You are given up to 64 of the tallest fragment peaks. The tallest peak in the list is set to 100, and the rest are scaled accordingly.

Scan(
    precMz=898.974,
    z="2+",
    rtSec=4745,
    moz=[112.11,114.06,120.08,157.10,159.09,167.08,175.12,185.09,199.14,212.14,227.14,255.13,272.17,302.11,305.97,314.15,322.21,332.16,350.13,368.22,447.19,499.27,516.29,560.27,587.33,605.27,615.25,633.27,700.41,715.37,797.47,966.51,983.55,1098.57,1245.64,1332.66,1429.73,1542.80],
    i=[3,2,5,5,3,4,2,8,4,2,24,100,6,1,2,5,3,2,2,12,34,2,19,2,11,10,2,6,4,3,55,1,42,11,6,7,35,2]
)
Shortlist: {"[Delta:H(2)C(2)]-IDIPSFDWPIAPFPR": 0.85, "something unlisted": 0.15}
Share of listed intensity explained: 94% | Cleavages seen: 12 of 14 | From protein: 4-aminobutyrate aminotransferase, mitochondrial (ABAT, P80404) | Location: 236-250 | Precursor neutral mass: 1795.933 Da | Order taken from the database: I1-D2, P12-F13
Peaks accounted for: 175.12 -> y1+; 272.17 -> y2+; 516.29 -> y4+; 587.33 -> y5+; 700.41 -> y6+; 797.47 -> y7+; 983.55 -> y8+; 1098.57 -> y9+; 1245.64 -> y10+; 1332.66 -> y11+; 1429.73 -> y12+; 715.37 -> y12++; 1542.80 -> y13+; 255.13 -> b2+; 368.22 -> b3+; 499.27 -> y4-NH3+; 966.51 -> y8-NH3+; 112.11 -> a1+; 227.14 -> a2+; 157.10 -> internal-PS-CO; 167.08 -> internal-PS-H2O; 185.09 -> internal-PS; 302.11 -> internal-DW; 314.15 -> internal-PSF-H2O; 332.16 -> internal-PSF; 350.13 -> internal-SFD; 447.19 -> internal-PSFD; 633.27 -> internal-PSFDW; 120.08 -> immonium F; 159.09 -> immonium W

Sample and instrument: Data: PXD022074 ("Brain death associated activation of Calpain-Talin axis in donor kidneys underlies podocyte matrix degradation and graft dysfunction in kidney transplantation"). The material is from Homo sapiens. Recorded for this sample: run type: fraction series; material: kidney cortex biopsy, pooled; fraction: gel slice 13. Proteins were digested with trypsin. The instrument used was Q Exactive HF.